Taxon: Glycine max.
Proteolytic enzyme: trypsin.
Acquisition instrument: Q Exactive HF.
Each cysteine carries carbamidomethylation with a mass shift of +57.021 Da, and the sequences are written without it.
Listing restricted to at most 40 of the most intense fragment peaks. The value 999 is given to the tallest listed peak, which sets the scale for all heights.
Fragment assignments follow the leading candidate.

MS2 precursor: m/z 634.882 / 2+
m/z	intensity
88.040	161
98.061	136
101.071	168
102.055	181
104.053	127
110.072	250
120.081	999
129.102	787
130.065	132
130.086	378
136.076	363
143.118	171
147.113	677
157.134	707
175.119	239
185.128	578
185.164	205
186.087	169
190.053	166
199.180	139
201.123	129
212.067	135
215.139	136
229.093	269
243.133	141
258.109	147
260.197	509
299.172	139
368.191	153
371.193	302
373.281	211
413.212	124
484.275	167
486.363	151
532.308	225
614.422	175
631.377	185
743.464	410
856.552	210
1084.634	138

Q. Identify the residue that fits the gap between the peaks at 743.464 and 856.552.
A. The gap amounts to 113.088; the matching residue is leucine or isoleucine (L/I) at residue mass 113.084.

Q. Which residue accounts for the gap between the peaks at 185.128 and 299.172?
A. Observed 114.044, residue mass 114.043, matched to asparagine (N).

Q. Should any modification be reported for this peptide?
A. None.

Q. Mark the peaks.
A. 147.113 = y1, 260.197 = y2, 373.281 = y3, 486.363 = y4, 614.422 = y5, 743.464 = y6, 856.552 = y7, 1084.634 = y9, 185.128 = b2, 299.172 = b3, 413.212 = b4, 129.102 = y1-H2O, 130.086 = y1-NH3, 157.134 = a2, 186.087 = AN internal, 215.139 = LE-CO internal, 229.093 = NN internal, 243.133 = LE internal, 258.109 = EQ internal, 371.193 = LEQ internal, 484.275 = LEQL internal, 101.071 = immonium Q, 102.055 = immonium E

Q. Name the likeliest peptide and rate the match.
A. LANNLEQLILK (firm)

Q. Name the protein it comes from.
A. Uncharacterized protein (LOC100815181, A0A0R0HEI5), residues 271 to 281.